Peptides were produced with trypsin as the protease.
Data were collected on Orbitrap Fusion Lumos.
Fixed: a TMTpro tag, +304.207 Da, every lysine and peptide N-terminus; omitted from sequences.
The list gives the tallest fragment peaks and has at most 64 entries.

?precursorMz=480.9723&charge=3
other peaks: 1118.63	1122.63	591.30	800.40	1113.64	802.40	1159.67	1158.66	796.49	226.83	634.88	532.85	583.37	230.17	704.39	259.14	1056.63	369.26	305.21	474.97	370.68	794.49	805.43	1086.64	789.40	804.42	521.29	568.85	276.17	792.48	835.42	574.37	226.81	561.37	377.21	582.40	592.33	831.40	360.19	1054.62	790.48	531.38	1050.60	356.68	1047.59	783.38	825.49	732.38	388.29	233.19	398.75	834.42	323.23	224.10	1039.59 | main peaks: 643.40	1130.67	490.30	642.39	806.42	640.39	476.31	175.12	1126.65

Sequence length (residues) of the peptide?
7 residues.

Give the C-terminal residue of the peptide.
R, arginine.

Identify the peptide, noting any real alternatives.
KVDLTTR (confidence 99%)

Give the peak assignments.
y(1)	175.12
y(2)	276.17
y(3)	377.21
y(4)	490.30
y(6)	704.39
b(1)++	369.26
b(3)++	476.31
b(4)++	532.85
b(5)++	583.37
y(2)-NH3	259.14
y(3)-NH3	360.19
b(5)-H2O++	574.37
prec-H2O+++	474.97
intact tag	305.21

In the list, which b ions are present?
b1, b3, b4 and b5.

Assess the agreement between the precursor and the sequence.
The calculated m/z comes out at 480.9725, for an error of -0.4 ppm.

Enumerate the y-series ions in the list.
y1, y2, y3, y4 and y6.